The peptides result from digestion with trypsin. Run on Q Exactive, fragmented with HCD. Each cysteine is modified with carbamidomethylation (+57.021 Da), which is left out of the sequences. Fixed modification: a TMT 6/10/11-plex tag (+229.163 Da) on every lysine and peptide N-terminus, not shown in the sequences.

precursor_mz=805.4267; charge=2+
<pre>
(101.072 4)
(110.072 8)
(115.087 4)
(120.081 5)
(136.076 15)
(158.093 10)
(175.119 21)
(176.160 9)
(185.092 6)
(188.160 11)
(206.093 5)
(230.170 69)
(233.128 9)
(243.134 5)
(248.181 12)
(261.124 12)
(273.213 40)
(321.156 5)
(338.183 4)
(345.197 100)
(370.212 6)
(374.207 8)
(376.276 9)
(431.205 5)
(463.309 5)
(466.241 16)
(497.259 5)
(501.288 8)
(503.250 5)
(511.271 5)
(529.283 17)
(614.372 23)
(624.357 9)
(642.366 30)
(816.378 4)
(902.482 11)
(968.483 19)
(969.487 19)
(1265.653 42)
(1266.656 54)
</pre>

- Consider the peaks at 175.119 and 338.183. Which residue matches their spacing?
  The gap amounts to 163.064; the matching residue is tyrosine (Y) at residue mass 163.063.

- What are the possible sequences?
  DPSLPYLEQYR (confidence 99%)

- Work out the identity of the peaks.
  101.072 -> imm Q; 136.076 -> imm Y; 158.093 -> y1-NH3+; 175.119 -> y1+; 185.092 -> internal PS; 230.170 -> intact tag; 233.128 -> internal PY-CO; 243.134 -> internal LE; 261.124 -> internal PY; 321.156 -> y2-NH3+; 338.183 -> y2+; 345.197 -> b1+; 374.207 -> internal LPY; 466.241 -> y3+; 501.288 -> a3+; 503.250 -> internal PYLE; 511.271 -> b3-H2O+; 529.283 -> b3+; 614.372 -> a4+; 624.357 -> b4-H2O+; 642.366 -> b4+; 902.482 -> b6+; 968.483 -> y7+; 969.487 -> y7+ iso1; 1265.653 -> y10+; 1266.656 -> y10+ iso1

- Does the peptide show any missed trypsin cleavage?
  No missed sites.

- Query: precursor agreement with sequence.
  Theory gives m/z 805.4248; the error is then +2.3 ppm.

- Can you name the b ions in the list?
  b1, b3, b4 and b6.

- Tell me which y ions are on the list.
  y1, y2, y3, y7 and y10.